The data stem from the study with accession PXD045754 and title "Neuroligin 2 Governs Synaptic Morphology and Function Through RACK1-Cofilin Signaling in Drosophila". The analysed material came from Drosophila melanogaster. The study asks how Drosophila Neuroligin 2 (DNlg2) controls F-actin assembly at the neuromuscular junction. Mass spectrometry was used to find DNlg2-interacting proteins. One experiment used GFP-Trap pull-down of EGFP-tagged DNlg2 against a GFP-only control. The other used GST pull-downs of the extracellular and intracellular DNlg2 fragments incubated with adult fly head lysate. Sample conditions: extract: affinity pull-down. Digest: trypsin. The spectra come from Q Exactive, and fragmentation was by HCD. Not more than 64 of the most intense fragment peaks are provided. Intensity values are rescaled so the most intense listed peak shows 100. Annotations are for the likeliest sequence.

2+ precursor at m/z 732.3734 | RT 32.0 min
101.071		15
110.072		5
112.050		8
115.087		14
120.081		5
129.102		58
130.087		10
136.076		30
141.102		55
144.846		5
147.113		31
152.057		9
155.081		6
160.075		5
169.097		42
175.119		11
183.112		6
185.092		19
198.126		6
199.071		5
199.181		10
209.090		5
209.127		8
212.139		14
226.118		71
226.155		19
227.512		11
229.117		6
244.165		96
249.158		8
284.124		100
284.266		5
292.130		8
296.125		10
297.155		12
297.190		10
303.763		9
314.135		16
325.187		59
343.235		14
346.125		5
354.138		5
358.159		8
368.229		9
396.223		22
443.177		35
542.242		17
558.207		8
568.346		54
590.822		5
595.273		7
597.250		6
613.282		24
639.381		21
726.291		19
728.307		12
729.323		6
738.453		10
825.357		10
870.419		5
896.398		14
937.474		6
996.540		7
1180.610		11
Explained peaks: 147.113 y1 +K, 244.165 y2 +P, 343.235 y3 +V, 568.346 y5 +PQ, 639.381 y6 +A, 738.453 y7 +V, 996.540 y9 +EE, 1180.610 y11 +PS, 590.822 y11(2+), 169.097 b2 +PA, 284.124 b3 +D, 597.250 b6 +PSE, 726.291 b7 +E, 825.357 b8 +V, 896.398 b9 +A, 129.102 y1-H2O, 130.087 y1-NH3, 226.155 y2-H2O, 141.102 a2, 185.092 int. PS, 226.118 int. PQ, 229.117 int. EV, 296.125 int. PSE-H2O, 297.155 int. APQ, 314.135 int. PSE, 325.187 int. PQV, 346.125 int. SEE, 358.159 int. EEV, 396.223 int. VAPQ, 443.177 int. PSEE, 542.242 int. PSEEV, 613.282 int. PSEEVA, 101.071 immonium Q
Best candidate: PADPSEEVAPQVPK (99%)
Chemical formula: C64H102N16O23; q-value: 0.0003; Source protein: Synaptosomal-associated protein 25 (Snap25, P36975); Residues: 2-15; Species: Drosophila melanogaster; Observed mass: 1462.732 Da